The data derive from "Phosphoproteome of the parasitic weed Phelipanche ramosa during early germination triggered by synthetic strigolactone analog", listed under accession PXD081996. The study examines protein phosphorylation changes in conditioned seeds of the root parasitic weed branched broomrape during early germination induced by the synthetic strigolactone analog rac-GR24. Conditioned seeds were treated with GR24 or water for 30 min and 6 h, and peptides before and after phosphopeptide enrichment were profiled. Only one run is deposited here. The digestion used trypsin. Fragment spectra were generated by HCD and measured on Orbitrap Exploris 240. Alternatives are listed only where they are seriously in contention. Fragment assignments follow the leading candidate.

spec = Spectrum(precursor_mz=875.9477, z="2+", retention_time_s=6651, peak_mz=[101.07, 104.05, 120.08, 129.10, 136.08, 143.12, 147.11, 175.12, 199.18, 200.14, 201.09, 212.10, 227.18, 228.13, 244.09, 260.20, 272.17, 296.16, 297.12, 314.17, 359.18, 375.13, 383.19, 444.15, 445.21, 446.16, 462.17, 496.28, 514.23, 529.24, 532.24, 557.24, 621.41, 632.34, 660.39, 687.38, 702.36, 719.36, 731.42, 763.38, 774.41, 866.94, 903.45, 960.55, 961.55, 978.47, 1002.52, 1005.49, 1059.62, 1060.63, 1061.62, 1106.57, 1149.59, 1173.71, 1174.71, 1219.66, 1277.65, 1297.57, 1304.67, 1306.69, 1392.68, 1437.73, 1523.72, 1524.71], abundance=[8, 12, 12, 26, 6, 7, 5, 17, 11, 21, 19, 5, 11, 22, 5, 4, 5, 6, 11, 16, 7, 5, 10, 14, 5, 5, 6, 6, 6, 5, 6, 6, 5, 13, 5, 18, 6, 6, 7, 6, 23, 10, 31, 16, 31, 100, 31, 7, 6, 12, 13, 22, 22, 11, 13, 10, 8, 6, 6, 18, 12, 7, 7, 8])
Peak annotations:
- y(1)+ +R, 175.12
- y(8)+, 978.47
- y(9)+ +K, 1106.57
- y(10)+ +L, 1219.66
- y(11)+ +S, 1306.69
- y(12)+ +M, 1437.73
- y(12)++, 719.36
- b(2)+ +EA, 201.09
- b(3)+ +L, 314.17
- b(4)+ +M, 445.21
- b(5)+ +S, 532.24
- b(3)-H2O+, 296.16
- b(5)-H2O+, 514.23
- precursor-H2O++, 866.94
- M immonium, 104.05
- F immonium, 120.08
Assignment: EALMSLKPELFEGMR (prob. 99%)
Modified residues: none
Elemental formula: C77H127N19O23S2
Matched intensity: 34%
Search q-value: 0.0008
Measured neutral mass: 1749.881 Da